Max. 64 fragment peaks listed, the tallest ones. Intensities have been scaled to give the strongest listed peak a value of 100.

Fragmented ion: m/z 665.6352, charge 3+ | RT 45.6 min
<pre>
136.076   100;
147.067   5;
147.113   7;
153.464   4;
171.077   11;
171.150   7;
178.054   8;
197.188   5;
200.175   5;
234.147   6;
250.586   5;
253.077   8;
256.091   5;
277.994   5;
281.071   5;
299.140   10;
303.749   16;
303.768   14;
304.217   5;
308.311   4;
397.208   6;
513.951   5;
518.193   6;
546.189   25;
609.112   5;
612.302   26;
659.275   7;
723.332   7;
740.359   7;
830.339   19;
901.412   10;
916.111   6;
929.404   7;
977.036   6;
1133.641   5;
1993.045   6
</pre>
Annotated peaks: 147.113 is y1 +K; 234.147 is y2 +S; 397.208 is y3 +Y; 612.302 is y6 +GGT; 740.359 is y7 +Q; 281.071 is b2 +C[+39.9949]H; 546.189 is b5 +AGH; 659.275 is b6 +L; 830.339 is b8 +NG; 929.404 is b9 +V; 723.332 is y7-NH3; 253.077 is a2; 518.193 is a5; 901.412 is a9; 136.076 is imm Y
Peptide call: C[+39.9949]HAGHLNGVYYQGGTYSK
Est. probability: 75%
Could also be: something unlisted (25%)

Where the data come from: The sample is from Equus caballus. Experimental condition: material: dental pulp of cheek tooth; extract: guanidine hydrochloride extract. Protein digestion was performed with trypsin. Instrument for these spectra: Q Exactive HF.